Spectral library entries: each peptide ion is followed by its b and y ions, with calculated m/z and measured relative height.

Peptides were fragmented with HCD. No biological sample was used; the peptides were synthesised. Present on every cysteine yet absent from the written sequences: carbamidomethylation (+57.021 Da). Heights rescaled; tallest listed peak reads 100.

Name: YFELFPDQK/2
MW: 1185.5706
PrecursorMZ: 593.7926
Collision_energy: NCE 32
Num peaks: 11
147.113 16 y1
275.171 31 y2
311.139 38 b2
390.198 23 y3
440.182 27 b3
487.251 100 y4
553.266 3 b4
634.320 41 y5
747.404 29 y6
876.446 55 y7
1023.515 16 y8

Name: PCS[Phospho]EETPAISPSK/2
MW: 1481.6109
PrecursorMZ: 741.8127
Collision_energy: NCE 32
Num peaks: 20
147.113 14 y1
234.145 21 y2
258.091 36 b2
331.198 85 y3
350.205 4 y7^2
418.230 100 y4
425.089 13 b3
531.314 12 y5
554.132 4 b4
602.351 6 y6
683.174 17 b5
699.404 74 y7
784.222 11 b6
800.451 29 y8
929.494 17 y9
952.312 6 b8
1058.536 11 y10
1065.396 2 b9
1152.428 2 b10
1225.535 8 y11

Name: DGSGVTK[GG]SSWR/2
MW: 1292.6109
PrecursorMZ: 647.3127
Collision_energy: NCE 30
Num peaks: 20
173.056 6 b2
175.119 9 y1
260.088 6 b3
317.109 19 b4
361.198 6 y2
416.178 10 b5
439.728 18 y6^2
448.230 13 y3
489.262 7 y7^2
517.225 3 b6
517.773 10 y8^2
535.262 43 y4
561.289 9 y9^2
589.799 6 y10^2
759.363 3 b7
777.400 28 y5
878.448 100 y6
977.516 12 y7
1034.538 19 y8
1121.570 3 y9

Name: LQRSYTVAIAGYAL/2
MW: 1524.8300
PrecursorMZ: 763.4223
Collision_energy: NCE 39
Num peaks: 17
132.102 19 y1
203.139 28 y2
242.150 12 b2
366.202 6 y3
398.251 7 b3
424.735 9 b7^2
460.253 15 b8^2
485.283 4 b4
516.795 3 b9^2
648.346 3 b5
749.394 16 b6
848.462 23 b7
919.500 100 b8
1032.584 21 b9
1103.621 10 b10
1160.642 56 b11
1323.706 2 b12

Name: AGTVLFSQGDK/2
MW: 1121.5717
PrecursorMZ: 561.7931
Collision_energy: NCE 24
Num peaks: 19
129.066 2 b2
147.113 3 y1
230.114 17 b3
262.140 2 y2
319.161 6 y3
329.182 17 b4
397.706 3 y7^2
442.266 12 b5
447.220 3 y4
447.240 3 y8^2
497.764 6 y9^2
526.275 1 y10^2
534.252 28 y5
589.334 4 b6
681.320 83 y6
794.404 100 y7
893.473 20 y8
994.520 3 y9
1051.542 2 y10

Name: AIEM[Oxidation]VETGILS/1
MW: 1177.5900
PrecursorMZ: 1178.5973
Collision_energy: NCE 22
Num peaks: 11
461.206 3 b4
560.275 11 b5
619.330 3 y6
689.317 18 b6
718.398 2 y7
790.365 18 b7
847.387 28 b8
865.434 2 y8
960.471 100 b9
994.476 2 y9
1073.555 56 b10

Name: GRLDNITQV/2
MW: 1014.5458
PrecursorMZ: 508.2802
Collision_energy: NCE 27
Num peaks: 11
118.086 17 y1
246.145 28 y2
335.188 10 b6^2
347.193 12 y3
385.711 22 b7^2
442.241 6 b4
449.741 11 b8^2
556.284 38 b5
669.368 100 b6
770.416 77 b7
898.474 39 b8

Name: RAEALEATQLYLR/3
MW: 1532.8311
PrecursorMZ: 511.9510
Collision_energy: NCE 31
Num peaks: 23
175.119 18 y1
271.158 2 b5^2
282.679 2 y4^2
288.203 15 y2
335.680 9 b6^2
346.708 3 y5^2
357.188 7 b3
371.198 5 b7^2
397.232 4 y6^2
421.722 14 b8^2
428.225 45 b4
451.266 64 y3
541.309 69 b5
564.350 86 y4
670.352 100 b6
692.409 57 y5
741.389 51 b7
793.457 33 y6
842.437 11 b8
864.494 20 y7
970.495 16 b9
993.536 6 y8
1083.579 2 b10

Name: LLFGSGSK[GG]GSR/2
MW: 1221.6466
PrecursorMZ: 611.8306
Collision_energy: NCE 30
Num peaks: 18
175.119 3 y1
227.175 40 b2
262.151 1 y2
319.172 9 y3
353.186 2 y6^2
374.244 3 b3
396.702 10 y7^2
425.212 10 y8^2
431.265 2 b4
498.746 64 y9^2
555.289 13 y10^2
561.310 5 y4
648.342 7 y5
705.364 23 y6
792.396 23 y7
849.417 80 y8
996.486 100 y9
1109.570 4 y10

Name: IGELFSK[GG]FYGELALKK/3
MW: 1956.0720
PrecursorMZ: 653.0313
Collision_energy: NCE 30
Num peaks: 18
147.113 6 y1
171.113 37 b2
275.208 9 y2
300.155 72 b3
351.231 1 y6^2
413.239 10 b4
560.308 2 b5
655.877 27 y10^2
699.393 81 y11^2
701.456 20 y6
772.927 100 y12^2
829.469 44 y13^2
889.478 2 b7
893.991 22 y14^2
922.501 86 y15^2
1310.747 7 y10
1397.779 8 y11
1544.847 2 y12

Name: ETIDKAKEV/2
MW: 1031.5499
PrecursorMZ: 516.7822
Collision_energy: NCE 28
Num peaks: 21
118.086 20 y1
231.098 44 b2
247.129 20 y2
287.682 3 y5^2
344.182 2 b3
345.195 8 y6^2
375.224 22 y3
393.721 7 b7^2
401.737 49 y7^2
446.261 28 y4
452.261 56 y8^2
458.243 100 b8^2
459.209 7 b4
574.356 47 y5
587.304 8 b5
658.341 23 b6
689.383 98 y6
786.436 26 b7
802.467 84 y7
903.515 10 y8
915.478 19 b8

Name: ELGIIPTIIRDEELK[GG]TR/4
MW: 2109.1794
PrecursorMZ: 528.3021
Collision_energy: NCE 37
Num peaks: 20
175.119 7 y1
243.134 5 b2
254.149 4 y5^3
276.167 8 y2
300.155 9 b3
316.198 1 y4^2
413.239 7 b4
518.305 11 y3
526.324 2 b5
528.962 25 y12^3
580.805 6 y8^2
631.389 9 y4
637.347 30 y9^2
693.889 59 y10^2
744.412 100 y11^2
760.431 5 y5
792.939 99 y12^2
849.481 5 y13^2
889.474 3 y6
1004.501 5 y7

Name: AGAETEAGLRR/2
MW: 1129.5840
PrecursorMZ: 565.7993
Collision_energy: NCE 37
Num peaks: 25
129.066 53 b2
175.119 100 y1
200.103 63 b3
286.685 47 y5^2
329.146 24 b4
331.220 5 y2
351.206 10 y6^2
401.730 74 y7^2
430.193 10 b5
444.304 2 y3
466.251 20 y8^2
501.326 15 y4
501.770 31 y9^2
530.281 46 y10^2
559.236 8 b6
572.363 38 y5
630.273 3 b7
687.294 2 b8
701.405 19 y6
800.378 2 b9
802.453 26 y7
931.496 9 y8
956.480 24 b10
1002.533 2 y9
1059.554 2 y10

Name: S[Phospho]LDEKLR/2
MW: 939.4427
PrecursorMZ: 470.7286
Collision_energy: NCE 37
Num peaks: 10
175.119 40 y1
273.174 7 y4^2
281.090 1 b2
288.203 37 y2
330.687 16 y5^2
387.229 4 y6^2
416.298 40 y3
545.341 100 y4
660.367 96 y5
773.452 11 y6